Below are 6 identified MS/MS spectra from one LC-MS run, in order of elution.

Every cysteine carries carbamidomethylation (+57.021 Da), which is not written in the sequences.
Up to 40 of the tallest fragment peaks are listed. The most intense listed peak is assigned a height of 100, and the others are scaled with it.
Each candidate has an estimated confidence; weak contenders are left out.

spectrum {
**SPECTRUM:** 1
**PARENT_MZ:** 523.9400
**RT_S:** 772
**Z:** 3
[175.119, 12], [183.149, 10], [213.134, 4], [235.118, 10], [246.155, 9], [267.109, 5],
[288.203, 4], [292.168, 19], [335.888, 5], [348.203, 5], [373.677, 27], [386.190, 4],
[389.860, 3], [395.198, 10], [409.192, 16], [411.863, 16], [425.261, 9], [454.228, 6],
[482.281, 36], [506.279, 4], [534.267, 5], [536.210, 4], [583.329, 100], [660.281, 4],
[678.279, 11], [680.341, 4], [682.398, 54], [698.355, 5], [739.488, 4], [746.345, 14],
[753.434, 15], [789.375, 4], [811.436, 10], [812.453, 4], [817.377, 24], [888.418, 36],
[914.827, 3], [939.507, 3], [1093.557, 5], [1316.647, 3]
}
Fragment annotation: {"175.119": "y1", "288.203": "y2", "425.261": "y3", "213.134": "y3^2", "482.281": "y4", "583.329": "y5", "292.168": "y5^2", "682.398": "y6", "753.434": "y7", "939.507": "y9", "680.341": "y13^2", "348.203": "b3", "534.267": "b5", "746.345": "b7", "373.677": "b7^2", "817.377": "b8", "409.192": "b8^2", "888.418": "b9", "698.355": "b14^2", "183.149": "a2", "267.109": "internal HQ(deam)", "454.228": "internal PDAAV"}
Leading candidate: PIHQ(deam)GPDAAVTGHIR
Confidence in the match: firm, 99%
Molecular formula: C68H108N22O21
Calculated mass: 1568.8059 Da
Backbone bonds with an ion: 12 of 14
From protein: Coatomer subunit beta (COPB1, P53618)
Species: Homo sapiens
Precursor neutral mass: 1568.798 Da

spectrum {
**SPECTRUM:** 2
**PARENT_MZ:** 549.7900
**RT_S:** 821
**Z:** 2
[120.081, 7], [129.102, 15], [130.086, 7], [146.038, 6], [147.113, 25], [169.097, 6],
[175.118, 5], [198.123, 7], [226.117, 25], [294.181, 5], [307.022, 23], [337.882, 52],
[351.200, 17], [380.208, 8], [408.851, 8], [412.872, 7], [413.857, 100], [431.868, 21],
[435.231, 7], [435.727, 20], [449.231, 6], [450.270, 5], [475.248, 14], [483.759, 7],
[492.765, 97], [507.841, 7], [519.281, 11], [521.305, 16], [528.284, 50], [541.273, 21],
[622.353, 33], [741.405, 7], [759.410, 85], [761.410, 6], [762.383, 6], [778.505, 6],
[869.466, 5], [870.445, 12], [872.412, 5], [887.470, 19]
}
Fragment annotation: {"147.113": "y1", "294.181": "y2", "351.200": "y3", "450.270": "y4", "521.305": "y5", "622.353": "y6", "759.410": "y7", "380.208": "y7^2", "887.470": "y8", "492.765": "y9^2", "129.102": "y1-H2O", "130.086": "y1-NH3", "741.405": "y7-H2O", "869.466": "y8-H2O", "870.445": "y8-NH3", "435.231": "y8-H2O^2", "435.727": "y8-NH3^2", "483.759": "y9-H2O^2", "541.273": "parent-NH3^2", "198.123": "internal PQ-CO", "226.117": "internal PQ", "120.081": "immonium F"}
Leading candidate: (carb)-APQHTAVGFK
Confidence in the match: firm, 99%
Molecular formula: C49H75N15O14
Calculated mass: 1097.5618 Da
Backbone bonds with an ion: 9 of 9
From protein: 26S proteasome non-ATPase regulatory subunit 3 (PSMD3, O43242)
Species: Homo sapiens
Precursor neutral mass: 1097.565 Da

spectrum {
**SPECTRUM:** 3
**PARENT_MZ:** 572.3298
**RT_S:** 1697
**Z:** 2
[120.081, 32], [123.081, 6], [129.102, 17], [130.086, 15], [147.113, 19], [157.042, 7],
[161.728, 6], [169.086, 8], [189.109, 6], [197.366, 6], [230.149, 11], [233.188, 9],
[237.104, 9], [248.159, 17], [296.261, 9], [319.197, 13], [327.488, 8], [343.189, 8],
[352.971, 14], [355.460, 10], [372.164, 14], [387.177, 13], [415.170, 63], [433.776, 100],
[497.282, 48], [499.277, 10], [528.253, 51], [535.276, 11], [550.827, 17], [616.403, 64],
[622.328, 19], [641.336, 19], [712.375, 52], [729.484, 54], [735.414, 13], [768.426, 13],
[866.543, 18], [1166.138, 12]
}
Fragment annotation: {"147.113": "y1", "248.159": "y2", "319.197": "y3", "616.403": "y6", "729.484": "y7", "866.543": "y8", "433.776": "y8^2", "415.170": "b3", "528.253": "b4", "641.336": "b5", "712.375": "b6", "499.277": "b9^2", "129.102": "y1-H2O", "130.086": "y1-NH3", "230.149": "y2-H2O", "387.177": "a3", "120.081": "immonium F"}
Leading candidate: (carb)-SFHILAIATK
Confidence in the match: firm, 99%
Molecular formula: C53H86N14O14
Calculated mass: 1142.6448 Da
Backbone bonds with an ion: 8 of 9
From protein: Nucleoporin SEH1 (SEH1L, Q96EE3)
Species: Homo sapiens
Precursor neutral mass: 1142.645 Da

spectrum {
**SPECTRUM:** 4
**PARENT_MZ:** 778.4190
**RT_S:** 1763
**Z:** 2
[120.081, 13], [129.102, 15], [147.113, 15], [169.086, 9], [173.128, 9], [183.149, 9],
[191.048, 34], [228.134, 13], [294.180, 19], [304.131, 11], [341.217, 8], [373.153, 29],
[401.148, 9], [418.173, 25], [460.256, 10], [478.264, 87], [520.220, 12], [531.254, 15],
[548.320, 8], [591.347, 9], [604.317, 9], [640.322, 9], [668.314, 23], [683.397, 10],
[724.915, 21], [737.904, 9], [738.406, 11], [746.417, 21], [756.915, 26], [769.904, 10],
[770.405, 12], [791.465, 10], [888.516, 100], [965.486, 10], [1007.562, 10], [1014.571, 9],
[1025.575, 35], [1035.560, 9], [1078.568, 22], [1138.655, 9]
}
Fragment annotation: {"147.113": "y1", "294.180": "y2", "478.264": "y4", "591.347": "y5", "791.465": "y7", "888.516": "y8", "1025.575": "y9", "1138.655": "y10", "683.397": "y12^2", "191.048": "b1", "304.131": "b2", "418.173": "b3", "531.254": "b4", "668.314": "b5", "965.486": "b8", "1078.568": "b9", "129.102": "y1-H2O", "460.256": "y4-H2O", "1007.562": "y9-H2O", "401.148": "b3-NH3", "604.317": "b5-CH4SO", "1014.571": "b9-CH4SO", "640.322": "a5", "746.417": "parent-CH4SO^2", "769.904": "parent-NH3^2", "228.134": "internal LN", "341.217": "internal LNI", "120.081": "immonium F", "770.405": "parent-NH3^2 13C"}
Leading candidate: (carb)-M(ox)LNIHPSLLPSFK
Confidence in the match: firm, 99%
Molecular formula: C71H114N18O19S
Calculated mass: 1554.8228 Da
Backbone bonds with an ion: 10 of 12
From protein: Trifunctional purine biosynthetic protein adenosine-3 (GART, P22102)
Species: Homo sapiens
Precursor neutral mass: 1554.823 Da

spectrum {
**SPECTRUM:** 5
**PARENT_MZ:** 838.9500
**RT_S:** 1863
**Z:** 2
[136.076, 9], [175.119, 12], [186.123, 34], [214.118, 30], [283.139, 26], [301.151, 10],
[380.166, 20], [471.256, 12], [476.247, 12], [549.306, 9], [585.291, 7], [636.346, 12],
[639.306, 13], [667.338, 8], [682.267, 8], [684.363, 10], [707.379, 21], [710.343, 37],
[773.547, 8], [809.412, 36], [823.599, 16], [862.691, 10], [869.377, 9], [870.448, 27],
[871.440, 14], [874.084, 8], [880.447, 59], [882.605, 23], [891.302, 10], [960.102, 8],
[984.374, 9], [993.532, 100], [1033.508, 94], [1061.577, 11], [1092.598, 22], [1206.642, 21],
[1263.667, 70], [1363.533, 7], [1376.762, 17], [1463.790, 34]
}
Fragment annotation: {"175.119": "y1", "476.247": "y4", "639.306": "y5", "710.343": "y6", "809.412": "y7", "880.447": "y8", "993.532": "y9", "1092.598": "y10", "1206.642": "y11", "1263.667": "y12", "1376.762": "y13", "1463.790": "y14", "214.118": "b2", "301.151": "b3", "471.256": "b5", "585.291": "b6", "684.363": "b7", "283.139": "b3-H2O", "667.338": "b7-NH3", "186.123": "a2", "136.076": "immonium Y"}
Leading candidate: NVSLGNVLAVAYATQ(deam)R
Confidence in the match: firm, 99%
Molecular formula: C73H121N21O24
Calculated mass: 1675.8893 Da
Backbone bonds with an ion: 12 of 15
From protein: Dipeptidyl peptidase 3 (DPP3, Q9NY33)
Species: Homo sapiens
Precursor neutral mass: 1675.885 Da

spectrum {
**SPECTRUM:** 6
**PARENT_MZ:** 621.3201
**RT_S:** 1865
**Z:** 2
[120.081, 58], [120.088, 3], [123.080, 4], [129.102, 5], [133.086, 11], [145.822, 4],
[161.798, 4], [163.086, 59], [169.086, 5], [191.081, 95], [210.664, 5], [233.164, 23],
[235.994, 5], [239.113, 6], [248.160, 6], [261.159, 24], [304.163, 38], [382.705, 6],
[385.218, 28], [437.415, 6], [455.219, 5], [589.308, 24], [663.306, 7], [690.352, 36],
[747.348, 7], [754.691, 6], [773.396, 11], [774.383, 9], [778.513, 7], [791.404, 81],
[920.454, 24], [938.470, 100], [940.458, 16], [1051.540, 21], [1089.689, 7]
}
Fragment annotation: {"248.160": "y2", "385.218": "y3", "589.308": "y5", "690.352": "y6", "791.404": "y7", "938.470": "y8", "191.081": "b1", "304.163": "b2", "129.102": "y1-H2O", "773.396": "y7-H2O", "774.383": "y7-NH3", "920.454": "y8-H2O", "163.086": "a1", "233.164": "internal LF-CO", "239.113": "internal HT", "261.159": "internal LF", "120.081": "immonium F"}
Leading candidate: (carb)-FLFTTGFHTK
Confidence in the match: firm, 99%
Molecular formula: C60H84N14O15
Calculated mass: 1240.6241 Da
Backbone bonds with an ion: 7 of 9
Precursor neutral mass: 1240.626 Da

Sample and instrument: The origin of the sample is Homo sapiens. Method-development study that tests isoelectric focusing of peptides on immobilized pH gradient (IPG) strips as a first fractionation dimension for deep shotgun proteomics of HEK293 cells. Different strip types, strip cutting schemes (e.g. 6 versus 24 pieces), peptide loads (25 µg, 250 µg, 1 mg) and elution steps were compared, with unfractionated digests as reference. The sample: run type: fraction series; strain: HEK293; material: cells; fraction: 21. Proteins were digested with trypsin. Note that fragmentation was by HCD.